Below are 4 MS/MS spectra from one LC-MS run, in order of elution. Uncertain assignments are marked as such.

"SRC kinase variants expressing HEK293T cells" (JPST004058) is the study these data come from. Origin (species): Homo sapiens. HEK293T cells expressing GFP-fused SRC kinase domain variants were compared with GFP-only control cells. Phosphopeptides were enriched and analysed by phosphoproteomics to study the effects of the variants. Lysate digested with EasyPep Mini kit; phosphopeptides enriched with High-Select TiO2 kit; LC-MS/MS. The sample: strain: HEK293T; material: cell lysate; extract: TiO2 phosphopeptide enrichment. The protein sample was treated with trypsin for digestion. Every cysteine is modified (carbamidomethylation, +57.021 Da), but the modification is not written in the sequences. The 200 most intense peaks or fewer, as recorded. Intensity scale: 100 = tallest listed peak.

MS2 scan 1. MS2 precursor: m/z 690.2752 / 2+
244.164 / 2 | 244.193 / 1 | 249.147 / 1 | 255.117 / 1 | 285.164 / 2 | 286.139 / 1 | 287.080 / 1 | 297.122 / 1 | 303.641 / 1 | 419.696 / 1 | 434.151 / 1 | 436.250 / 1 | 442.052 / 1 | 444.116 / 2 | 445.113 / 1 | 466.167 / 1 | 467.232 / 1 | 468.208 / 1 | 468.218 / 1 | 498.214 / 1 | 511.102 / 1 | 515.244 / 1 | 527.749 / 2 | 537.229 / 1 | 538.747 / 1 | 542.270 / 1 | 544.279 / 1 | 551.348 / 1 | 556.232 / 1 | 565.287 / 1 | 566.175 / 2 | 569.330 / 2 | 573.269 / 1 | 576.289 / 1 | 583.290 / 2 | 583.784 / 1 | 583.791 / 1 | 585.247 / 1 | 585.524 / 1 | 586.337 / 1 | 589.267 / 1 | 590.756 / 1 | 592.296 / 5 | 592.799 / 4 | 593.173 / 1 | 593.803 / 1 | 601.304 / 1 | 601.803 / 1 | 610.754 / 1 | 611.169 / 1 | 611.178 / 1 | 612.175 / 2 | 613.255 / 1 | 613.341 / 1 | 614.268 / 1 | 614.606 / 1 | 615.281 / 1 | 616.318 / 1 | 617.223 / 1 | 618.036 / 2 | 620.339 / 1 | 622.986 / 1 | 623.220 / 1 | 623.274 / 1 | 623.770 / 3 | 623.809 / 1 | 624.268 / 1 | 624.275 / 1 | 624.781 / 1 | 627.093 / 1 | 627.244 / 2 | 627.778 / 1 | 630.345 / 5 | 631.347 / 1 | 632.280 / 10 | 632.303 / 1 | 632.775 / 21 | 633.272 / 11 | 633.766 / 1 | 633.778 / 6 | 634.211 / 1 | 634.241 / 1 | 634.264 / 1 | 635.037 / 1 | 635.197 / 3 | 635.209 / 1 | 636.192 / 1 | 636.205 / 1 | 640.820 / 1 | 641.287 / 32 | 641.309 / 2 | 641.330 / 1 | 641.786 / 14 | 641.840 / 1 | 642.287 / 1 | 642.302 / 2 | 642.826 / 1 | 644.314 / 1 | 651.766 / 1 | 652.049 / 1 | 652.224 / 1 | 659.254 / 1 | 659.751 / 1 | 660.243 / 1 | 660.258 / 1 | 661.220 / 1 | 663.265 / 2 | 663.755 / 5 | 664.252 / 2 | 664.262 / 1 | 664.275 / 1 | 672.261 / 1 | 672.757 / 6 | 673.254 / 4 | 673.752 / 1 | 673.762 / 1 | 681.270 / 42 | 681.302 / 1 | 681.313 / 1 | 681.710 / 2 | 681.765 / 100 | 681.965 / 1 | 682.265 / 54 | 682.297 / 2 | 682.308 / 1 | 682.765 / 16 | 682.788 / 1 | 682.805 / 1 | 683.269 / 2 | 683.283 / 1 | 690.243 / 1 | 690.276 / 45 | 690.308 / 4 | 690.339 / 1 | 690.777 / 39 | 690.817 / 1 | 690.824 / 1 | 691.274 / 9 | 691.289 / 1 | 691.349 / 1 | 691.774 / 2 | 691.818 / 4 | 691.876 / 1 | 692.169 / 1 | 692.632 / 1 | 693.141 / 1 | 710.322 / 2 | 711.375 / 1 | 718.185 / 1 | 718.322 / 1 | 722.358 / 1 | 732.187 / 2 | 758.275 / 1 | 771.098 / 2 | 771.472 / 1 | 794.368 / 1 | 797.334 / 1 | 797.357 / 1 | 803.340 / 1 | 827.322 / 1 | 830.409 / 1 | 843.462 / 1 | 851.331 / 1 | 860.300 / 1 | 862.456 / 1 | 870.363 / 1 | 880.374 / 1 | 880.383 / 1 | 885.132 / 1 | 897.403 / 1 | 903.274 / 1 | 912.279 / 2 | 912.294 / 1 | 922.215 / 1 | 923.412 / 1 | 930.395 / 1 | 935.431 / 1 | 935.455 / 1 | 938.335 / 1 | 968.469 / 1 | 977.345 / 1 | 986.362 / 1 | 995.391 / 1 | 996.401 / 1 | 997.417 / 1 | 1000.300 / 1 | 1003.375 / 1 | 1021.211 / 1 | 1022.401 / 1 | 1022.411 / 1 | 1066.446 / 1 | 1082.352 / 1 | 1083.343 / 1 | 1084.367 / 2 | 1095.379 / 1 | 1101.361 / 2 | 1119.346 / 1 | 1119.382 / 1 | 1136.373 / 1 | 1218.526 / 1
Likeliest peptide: QRS[Phospho]MS[Phospho]PTSTPK
Est. probability: 85%
Modifications: phosphorylation on S3 and phosphorylation on S5
Chemical formula: C49H88N16O24P2S
Theoretical neutral mass: 1378.5353 Da
Bond coverage: 5 of 10
Protein match: Pre-mRNA cleavage complex 2 protein Pcf11 (PCF11, O94913)
Peak labels: [(244.164, "y2"), (285.164, "b2"), (286.139, "int PTS"), (434.151, "b3-H2O"), (566.175, "b4-NH3"), (617.223, "b10 2+"), (630.345, "y6"), (631.347, "y6 isotope"), (641.287, "precursor-H3PO4 2+"), (641.786, "precursor-H3PO4 2+ isotope"), (642.287, "precursor-H3PO4 2+ 2nd isotope"), (652.224, "b5-H3PO4"), (681.270, "precursor-H2O 2+"), (681.765, "precursor-NH3 2+"), (682.265, "precursor-NH3 2+ isotope"), (682.765, "precursor-NH3 2+ 2nd isotope"), (683.269, "precursor-NH3 2+ 3rd isotope"), (690.276, "precursor 2+"), (690.777, "precursor 2+ isotope"), (691.274, "precursor 2+ 2nd isotope"), (691.774, "precursor 2+ 3rd isotope"), (732.187, "b5-H2O"), (797.334, "y7"), (830.409, "y8-H3PO4"), (997.417, "y9-H3PO4"), (1095.379, "y9"), (1119.346, "b9-NH3"), (1136.373, "b9")]

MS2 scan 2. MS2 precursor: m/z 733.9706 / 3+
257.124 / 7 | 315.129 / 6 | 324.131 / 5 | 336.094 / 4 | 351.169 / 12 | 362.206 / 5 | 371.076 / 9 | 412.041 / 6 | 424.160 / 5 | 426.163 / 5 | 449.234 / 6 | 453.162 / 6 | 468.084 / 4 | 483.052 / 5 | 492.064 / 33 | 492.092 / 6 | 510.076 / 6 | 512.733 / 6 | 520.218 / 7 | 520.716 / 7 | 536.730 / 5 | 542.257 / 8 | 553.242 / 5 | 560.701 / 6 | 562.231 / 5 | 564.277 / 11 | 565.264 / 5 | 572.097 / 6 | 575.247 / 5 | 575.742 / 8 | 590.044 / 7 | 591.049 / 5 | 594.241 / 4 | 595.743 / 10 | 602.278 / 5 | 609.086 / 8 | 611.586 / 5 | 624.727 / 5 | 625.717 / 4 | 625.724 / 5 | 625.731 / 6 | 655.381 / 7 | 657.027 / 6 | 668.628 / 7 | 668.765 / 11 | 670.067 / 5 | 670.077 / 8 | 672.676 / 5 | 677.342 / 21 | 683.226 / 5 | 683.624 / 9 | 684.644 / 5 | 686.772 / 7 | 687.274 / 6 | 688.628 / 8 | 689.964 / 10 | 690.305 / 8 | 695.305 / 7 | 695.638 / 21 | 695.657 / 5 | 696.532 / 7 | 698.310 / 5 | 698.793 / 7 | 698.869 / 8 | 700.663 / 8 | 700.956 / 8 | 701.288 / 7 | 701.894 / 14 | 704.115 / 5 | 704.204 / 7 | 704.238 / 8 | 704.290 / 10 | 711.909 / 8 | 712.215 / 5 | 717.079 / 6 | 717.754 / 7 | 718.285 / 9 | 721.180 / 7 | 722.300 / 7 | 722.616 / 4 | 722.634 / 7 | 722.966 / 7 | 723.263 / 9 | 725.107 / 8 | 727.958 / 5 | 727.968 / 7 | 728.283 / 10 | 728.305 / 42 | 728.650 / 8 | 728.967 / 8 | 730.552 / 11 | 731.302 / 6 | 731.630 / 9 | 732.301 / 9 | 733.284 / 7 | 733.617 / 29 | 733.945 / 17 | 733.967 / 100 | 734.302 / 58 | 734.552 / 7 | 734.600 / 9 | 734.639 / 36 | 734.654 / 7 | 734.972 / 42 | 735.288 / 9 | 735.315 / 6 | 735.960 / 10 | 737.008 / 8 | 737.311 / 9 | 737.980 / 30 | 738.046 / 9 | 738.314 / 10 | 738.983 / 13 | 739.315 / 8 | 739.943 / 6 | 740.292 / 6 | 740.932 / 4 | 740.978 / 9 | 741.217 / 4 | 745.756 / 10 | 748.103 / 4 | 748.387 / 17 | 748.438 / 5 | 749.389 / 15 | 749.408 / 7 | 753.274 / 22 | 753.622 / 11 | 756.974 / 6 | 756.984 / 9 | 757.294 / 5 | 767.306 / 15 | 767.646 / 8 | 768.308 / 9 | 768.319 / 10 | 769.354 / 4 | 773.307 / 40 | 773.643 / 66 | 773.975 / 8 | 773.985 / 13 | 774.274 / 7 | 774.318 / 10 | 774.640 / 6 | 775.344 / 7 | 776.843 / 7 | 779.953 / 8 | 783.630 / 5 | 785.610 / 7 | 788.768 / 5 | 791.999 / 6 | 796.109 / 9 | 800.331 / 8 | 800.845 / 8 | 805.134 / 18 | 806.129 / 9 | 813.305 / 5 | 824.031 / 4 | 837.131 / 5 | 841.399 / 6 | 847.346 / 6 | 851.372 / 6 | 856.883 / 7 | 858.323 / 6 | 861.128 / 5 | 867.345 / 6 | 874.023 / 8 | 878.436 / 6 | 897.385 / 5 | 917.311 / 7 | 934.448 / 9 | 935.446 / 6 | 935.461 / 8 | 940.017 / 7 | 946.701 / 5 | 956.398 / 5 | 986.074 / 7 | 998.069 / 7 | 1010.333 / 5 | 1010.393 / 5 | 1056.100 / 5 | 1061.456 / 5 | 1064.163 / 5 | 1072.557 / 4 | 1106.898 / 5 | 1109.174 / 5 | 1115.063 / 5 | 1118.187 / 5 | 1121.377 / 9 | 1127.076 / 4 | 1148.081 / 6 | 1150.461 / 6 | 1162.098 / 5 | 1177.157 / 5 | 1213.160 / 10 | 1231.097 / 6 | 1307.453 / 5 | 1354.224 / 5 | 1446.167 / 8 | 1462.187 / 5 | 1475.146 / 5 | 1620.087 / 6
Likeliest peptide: EPDEEKS[Phospho]DQQGEALDSSQK
Est. probability: 90%
Modifications: phosphorylation on S7
Chemical formula: C84H135N24O43P
Theoretical neutral mass: 2198.8852 Da
Bond coverage: 8 of 18
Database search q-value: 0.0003
Protein match: Leucine-rich repeat flightless-interacting protein 1 (LRRFIP1, Q32MZ4)
Peak labels: [(362.206, "y3"), (449.234, "y4"), (453.162, "b4-H2O"), (560.701, "b9-H2O 2+"), (624.727, "b10-H2O 2+"), (677.342, "y6"), (717.754, "b12-H2O 2+"), (727.968, "precursor-H2O 3+"), (728.283, "precursor-NH3 3+"), (728.305, "b6"), (733.967, "precursor 3+"), (734.302, "precursor 3+ isotope"), (734.639, "precursor 3+ 2nd isotope"), (734.972, "precursor 3+ 3rd isotope"), (748.387, "y7"), (749.389, "y7 isotope"), (753.274, "b13-H2O 2+"), (800.845, "y14 2+"), (867.345, "b15-H2O 2+"), (934.448, "y9"), (935.446, "y9 isotope"), (1010.333, "b8"), (1121.377, "b9-NH3")]

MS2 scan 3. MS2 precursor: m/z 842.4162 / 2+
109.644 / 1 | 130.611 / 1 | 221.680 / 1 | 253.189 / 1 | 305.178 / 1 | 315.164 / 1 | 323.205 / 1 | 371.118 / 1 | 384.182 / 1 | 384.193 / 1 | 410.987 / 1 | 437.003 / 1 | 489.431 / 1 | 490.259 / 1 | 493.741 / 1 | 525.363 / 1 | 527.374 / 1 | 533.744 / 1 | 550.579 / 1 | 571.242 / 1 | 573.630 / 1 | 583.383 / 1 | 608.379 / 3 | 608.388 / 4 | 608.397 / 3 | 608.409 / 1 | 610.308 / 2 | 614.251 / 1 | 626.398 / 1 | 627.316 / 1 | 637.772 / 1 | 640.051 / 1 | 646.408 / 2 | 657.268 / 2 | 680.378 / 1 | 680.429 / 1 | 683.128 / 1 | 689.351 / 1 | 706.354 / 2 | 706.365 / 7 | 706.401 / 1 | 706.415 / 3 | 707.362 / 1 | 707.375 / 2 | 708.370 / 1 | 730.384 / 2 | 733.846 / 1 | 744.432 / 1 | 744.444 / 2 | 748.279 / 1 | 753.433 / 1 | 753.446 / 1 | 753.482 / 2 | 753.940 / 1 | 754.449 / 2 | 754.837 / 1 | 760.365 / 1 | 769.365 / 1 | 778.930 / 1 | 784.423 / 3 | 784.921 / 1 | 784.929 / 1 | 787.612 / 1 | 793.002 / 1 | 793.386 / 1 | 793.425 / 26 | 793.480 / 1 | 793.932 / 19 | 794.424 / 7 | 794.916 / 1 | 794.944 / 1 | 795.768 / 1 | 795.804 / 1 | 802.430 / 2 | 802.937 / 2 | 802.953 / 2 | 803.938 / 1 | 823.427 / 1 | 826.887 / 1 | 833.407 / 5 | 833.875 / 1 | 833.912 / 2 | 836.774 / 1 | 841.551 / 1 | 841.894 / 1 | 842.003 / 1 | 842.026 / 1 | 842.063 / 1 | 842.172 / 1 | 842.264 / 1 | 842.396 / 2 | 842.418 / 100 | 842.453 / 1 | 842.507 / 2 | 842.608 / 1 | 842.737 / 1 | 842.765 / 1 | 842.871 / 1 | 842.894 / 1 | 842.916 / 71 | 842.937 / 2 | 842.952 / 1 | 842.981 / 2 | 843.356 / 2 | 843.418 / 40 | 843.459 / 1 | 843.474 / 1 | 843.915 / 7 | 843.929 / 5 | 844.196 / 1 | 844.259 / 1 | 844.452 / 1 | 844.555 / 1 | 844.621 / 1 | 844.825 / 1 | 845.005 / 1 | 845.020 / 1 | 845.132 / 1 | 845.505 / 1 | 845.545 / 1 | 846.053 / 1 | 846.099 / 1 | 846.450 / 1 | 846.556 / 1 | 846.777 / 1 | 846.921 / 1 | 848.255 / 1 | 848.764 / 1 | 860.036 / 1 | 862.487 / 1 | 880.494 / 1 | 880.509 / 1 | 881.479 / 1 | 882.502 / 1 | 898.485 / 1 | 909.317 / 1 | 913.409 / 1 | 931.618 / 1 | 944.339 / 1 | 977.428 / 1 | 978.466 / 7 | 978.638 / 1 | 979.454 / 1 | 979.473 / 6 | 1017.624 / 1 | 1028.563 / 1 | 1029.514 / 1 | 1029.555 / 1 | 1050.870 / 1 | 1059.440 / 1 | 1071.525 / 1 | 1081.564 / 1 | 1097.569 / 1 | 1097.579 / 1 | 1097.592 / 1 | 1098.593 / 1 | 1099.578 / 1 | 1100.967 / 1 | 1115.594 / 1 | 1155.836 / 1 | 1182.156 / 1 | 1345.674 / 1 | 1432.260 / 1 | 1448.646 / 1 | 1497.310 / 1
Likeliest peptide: VAVVRT[Phospho]PPKSPS[Phospho]SAK
Est. probability: 60%
Could also be: VAVVRT[Phospho]PPKSPSS[Phospho]AK, 20%; VAVVRT[Phospho]PPKS[Phospho]PSSAK, 10%
Protein match: Microtubule-associated protein tau (MAPT, P10636)
Peak labels for the leading candidate: [(305.178, "y3"), (323.205, "int PPK"), (571.242, "y10-H2O 2+"), (608.388, "b6-H3PO4"), (706.365, "b6"), (733.846, "b13 2+"), (760.365, "b14-H2O 2+"), (769.365, "b14 2+"), (793.425, "precursor-H3PO4 2+"), (793.932, "precursor-H3PO4 2+ isotope"), (833.407, "precursor-H2O 2+"), (833.912, "precursor-H2O 2+ isotope"), (842.418, "precursor 2+"), (880.494, "y9-H3PO4"), (978.466, "y9"), (979.473, "y9 isotope"), (1017.624, "b10-H3PO4"), (1028.563, "b9"), (1097.592, "b10-H2O"), (1098.593, "b10-H2O isotope"), (1115.594, "b10")]

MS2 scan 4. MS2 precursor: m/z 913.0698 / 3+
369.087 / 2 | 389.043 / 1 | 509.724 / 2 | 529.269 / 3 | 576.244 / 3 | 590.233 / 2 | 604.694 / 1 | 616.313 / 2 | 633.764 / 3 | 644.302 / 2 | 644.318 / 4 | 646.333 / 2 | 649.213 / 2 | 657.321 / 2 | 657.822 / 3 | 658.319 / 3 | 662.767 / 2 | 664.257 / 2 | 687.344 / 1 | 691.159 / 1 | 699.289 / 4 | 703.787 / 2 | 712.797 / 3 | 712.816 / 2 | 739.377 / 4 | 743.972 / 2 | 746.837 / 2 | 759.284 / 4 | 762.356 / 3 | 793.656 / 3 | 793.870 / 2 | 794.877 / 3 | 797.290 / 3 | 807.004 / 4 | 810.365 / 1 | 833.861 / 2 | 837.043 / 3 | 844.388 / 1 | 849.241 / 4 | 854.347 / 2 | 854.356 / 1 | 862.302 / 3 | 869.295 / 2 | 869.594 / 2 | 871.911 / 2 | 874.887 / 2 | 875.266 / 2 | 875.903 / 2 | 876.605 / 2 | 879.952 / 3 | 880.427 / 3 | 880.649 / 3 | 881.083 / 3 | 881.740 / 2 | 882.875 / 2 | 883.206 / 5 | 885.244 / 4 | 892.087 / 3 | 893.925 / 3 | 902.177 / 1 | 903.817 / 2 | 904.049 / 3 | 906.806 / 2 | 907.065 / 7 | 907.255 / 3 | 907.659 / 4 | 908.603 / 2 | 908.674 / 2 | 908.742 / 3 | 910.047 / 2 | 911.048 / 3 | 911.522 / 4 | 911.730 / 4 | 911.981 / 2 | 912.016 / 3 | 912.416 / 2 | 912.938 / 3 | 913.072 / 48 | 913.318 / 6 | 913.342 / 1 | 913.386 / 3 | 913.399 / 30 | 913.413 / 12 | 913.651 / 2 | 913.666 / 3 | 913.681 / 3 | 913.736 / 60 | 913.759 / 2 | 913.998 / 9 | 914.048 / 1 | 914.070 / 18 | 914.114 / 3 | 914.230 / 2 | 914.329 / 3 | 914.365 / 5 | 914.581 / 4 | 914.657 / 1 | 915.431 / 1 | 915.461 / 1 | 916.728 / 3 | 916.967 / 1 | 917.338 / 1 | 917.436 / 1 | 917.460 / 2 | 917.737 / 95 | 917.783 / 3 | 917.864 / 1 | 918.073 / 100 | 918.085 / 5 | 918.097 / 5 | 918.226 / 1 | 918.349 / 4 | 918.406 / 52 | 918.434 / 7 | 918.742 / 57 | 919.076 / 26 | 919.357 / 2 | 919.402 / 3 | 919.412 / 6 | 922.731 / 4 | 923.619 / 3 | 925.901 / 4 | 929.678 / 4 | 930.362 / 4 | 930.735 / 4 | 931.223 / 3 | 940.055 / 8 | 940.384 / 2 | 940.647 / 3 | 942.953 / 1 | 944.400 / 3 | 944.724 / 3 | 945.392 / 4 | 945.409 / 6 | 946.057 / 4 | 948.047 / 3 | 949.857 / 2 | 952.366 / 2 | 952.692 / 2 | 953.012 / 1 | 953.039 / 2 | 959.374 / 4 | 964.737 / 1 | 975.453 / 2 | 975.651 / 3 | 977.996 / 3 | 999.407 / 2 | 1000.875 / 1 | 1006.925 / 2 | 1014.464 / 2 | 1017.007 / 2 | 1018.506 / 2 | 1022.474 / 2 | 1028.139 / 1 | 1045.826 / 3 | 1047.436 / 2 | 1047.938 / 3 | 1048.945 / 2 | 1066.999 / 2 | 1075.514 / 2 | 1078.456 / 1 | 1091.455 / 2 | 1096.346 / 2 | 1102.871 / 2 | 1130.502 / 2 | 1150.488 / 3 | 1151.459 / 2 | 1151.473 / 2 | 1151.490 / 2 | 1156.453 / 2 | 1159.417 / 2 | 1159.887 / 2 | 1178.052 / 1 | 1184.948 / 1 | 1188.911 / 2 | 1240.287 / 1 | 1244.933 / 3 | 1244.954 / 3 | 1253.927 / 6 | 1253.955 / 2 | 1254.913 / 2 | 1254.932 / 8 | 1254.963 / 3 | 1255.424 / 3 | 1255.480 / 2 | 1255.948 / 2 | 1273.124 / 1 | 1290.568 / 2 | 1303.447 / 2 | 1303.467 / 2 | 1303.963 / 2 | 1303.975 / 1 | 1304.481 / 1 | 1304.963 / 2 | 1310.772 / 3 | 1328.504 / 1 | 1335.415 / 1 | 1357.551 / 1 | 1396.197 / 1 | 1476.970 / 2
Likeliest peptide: RKSEDGT[Phospho]PAEDGTPAATGGSQPPSMGR
Est. probability: 50%
Could also be: RKS[Phospho]EDGTPAEDGTPAATGGSQPPSMGR, 5%
Peak labels for the leading candidate: [(529.269, "y5-H2O"), (576.244, "b10 2+"), (616.313, "b5"), (633.764, "b11 2+"), (644.318, "y6"), (657.321, "y14 2+"), (657.822, "y14 2+ isotope"), (658.319, "y14 2+ 2nd isotope"), (703.787, "b13-H2O 2+"), (712.797, "b13 2+"), (793.870, "y17 2+"), (854.347, "b7"), (880.427, "precursor-H3PO4 3+"), (882.875, "b17 2+"), (893.925, "y19 2+"), (907.065, "precursor-H2O 3+"), (913.072, "precursor 3+"), (1047.436, "b21 2+"), (1047.938, "b21 2+ isotope"), (1151.473, "b10")]